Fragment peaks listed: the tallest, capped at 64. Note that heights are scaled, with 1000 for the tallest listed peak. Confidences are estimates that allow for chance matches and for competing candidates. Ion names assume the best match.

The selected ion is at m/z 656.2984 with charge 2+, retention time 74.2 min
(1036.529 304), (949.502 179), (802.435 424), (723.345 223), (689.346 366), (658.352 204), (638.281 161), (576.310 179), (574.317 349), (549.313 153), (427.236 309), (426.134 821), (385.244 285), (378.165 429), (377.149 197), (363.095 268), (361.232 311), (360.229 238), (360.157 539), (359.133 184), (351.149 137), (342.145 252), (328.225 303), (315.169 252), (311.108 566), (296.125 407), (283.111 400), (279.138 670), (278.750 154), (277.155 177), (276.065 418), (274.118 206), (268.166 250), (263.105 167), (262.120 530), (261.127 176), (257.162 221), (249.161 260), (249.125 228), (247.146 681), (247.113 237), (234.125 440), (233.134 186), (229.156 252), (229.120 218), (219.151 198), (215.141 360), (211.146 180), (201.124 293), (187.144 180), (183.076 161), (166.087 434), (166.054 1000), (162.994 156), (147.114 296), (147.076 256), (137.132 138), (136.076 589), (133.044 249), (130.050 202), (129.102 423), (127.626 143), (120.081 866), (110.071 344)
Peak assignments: 120.081 is imm(F); 129.102 is y1-H2O; 133.044 is a1; 147.114 is y1; 257.162 is y2-H2O; 276.065 is b2; 363.095 is b3; 574.317 is y5; 689.346 is y6; 802.435 is y7; 949.502 is y8; 1036.529 is y9
Best match: C[Carbamidomethyl]DSFLDGELQK
Match confidence: near certain, 99%
Modifications: carbamidomethylation on C1
Monoisotopic mass: 1310.5813 Da
Mass error: +0.7 ppm
Share of listed intensity explained: 21%
Protein: Endoplasmic reticulum resident protein 27 isoform X1 (erp27, A0AC58JSX4)
Position in protein: 295-305
Protein's organism: Danio rerio
Neutral mass: 1310.582 Da

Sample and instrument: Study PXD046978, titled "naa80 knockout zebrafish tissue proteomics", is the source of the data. Sample species: Danio rerio. Experimental condition: material: gut; genotype: wild type. The digesting enzyme was trypsin. Spectra were recorded on Orbitrap Exploris 480 using HCD fragmentation.